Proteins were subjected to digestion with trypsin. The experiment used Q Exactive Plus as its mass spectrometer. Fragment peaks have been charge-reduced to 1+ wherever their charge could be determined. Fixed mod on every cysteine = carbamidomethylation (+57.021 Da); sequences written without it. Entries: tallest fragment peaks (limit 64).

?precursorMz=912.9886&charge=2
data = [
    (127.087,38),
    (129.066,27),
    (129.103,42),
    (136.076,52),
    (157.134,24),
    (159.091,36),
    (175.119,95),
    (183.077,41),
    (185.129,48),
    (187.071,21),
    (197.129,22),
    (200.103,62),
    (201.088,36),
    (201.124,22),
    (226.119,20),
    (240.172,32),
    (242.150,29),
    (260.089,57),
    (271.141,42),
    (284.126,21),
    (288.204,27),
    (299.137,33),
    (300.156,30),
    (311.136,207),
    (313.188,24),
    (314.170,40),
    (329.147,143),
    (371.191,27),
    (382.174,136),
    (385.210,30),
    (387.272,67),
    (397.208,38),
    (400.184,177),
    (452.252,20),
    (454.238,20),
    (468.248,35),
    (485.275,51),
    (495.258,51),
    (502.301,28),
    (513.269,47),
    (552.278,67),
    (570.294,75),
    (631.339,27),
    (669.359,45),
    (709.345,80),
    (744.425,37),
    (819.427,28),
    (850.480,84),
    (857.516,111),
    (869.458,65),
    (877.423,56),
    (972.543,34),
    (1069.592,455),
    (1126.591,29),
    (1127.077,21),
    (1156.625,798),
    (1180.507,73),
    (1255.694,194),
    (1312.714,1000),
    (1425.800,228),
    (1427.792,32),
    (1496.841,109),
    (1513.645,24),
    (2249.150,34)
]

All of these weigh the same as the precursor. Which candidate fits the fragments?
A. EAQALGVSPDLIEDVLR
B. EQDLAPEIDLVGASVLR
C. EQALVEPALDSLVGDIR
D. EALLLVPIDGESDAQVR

Candidate A, EAQALGVSPDLIEDVLR.

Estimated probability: 99%
Assignments: internal-AL-28 (157.134), y1 (175.119), b2-18 (183.077), internal-AL (185.129), internal-AQ (200.103), b2 (201.088), internal-ALG (242.150), internal-AQA (271.141), y2 (288.204), b3-18 (311.136), internal-QAL (313.188), b3 (329.147), b4-18 (382.174), y3 (387.272), b4 (400.184), y4-17 (485.275), b5-18 (495.258), y4 (502.301), b5 (513.269), b6-18 (552.278), b6 (570.294), y5 (631.339), b7 (669.359), y6 (744.425), y7 (857.516), y8 (972.543), y9 (1069.592), y10 (1156.625), y11 (1255.694), y12 (1312.714), y13 (1425.800), y14 (1496.841)